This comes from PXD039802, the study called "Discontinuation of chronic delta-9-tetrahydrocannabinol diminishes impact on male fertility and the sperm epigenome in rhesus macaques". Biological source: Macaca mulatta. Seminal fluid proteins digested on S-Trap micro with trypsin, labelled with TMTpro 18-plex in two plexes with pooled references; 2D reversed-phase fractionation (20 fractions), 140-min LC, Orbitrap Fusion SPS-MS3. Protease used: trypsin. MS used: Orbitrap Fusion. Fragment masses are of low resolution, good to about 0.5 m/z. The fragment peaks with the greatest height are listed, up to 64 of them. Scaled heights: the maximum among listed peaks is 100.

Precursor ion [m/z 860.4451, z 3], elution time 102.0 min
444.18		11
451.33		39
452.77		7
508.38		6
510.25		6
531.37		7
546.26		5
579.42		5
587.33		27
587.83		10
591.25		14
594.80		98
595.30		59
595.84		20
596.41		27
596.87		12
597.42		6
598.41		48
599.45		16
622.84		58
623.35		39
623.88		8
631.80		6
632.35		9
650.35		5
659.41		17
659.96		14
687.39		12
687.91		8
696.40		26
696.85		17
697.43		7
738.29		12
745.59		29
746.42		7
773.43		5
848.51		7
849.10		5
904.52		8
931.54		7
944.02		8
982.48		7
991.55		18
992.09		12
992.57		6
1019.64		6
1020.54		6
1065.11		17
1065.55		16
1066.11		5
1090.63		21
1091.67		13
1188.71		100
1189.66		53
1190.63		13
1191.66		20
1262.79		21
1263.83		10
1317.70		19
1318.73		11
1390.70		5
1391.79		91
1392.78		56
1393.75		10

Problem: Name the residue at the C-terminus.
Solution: The residue is lysine (K).

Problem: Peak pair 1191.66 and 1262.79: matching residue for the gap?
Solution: The match is alanine (A): gap 71.13, residue mass 71.04.

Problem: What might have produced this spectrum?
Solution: (tmtpro)-LIQNMDATAEPC(cam)ADFFK(tmtpro) (confident)

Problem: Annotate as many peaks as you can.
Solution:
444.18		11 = n/a
451.33		39 = y1
452.77		7 = n/a
508.38		6 = n/a
510.25		6 = n/a
531.37		7 = b2
546.26		5 = n/a
579.42		5 = n/a
587.33		27 = b8-18^2
587.83		10 = n/a
591.25		14 = n/a
594.80		98 = y7^2
595.30		59 = n/a
595.84		20 = n/a
596.41		27 = n/a
596.87		12 = n/a
597.42		6 = n/a
598.41		48 = y2
599.45		16 = y2 iso1
622.84		58 = b9-18^2
623.35		39 = n/a
623.88		8 = n/a
631.80		6 = b9^2
632.35		9 = n/a
650.35		5 = y8-18^2
659.41		17 = y8^2 or b3
659.96		14 = n/a
687.39		12 = b10-18^2
687.91		8 = n/a
696.40		26 = b10^2
696.85		17 = n/a
697.43		7 = n/a
738.29		12 = n/a
745.59		29 = y3 or y10^2
746.42		7 = n/a
773.43		5 = b4
848.51		7 = n/a
849.10		5 = n/a
904.52		8 = n/a
931.54		7 = y5
944.02		8 = n/a
982.48		7 = b15-18^2
991.55		18 = b15^2
992.09		12 = n/a
992.57		6 = n/a
1019.64		6 = b6
1020.54		6 = n/a
1065.11		17 = b16^2
1065.55		16 = n/a
1066.11		5 = n/a
1090.63		21 = b7
1091.67		13 = n/a
1188.71		100 = y7
1189.66		53 = y7 iso1
1190.63		13 = n/a
1191.66		20 = b8
1262.79		21 = b9
1263.83		10 = b9 iso1
1317.70		19 = y8
1318.73		11 = y8 iso1
1390.70		5 = n/a
1391.79		91 = b10
1392.78		56 = b10 iso1
1393.75		10 = n/a

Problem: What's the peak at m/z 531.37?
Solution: The ion observed at m/z 531.37 is b2. It represents the first 2 residues (LI), charge 1+.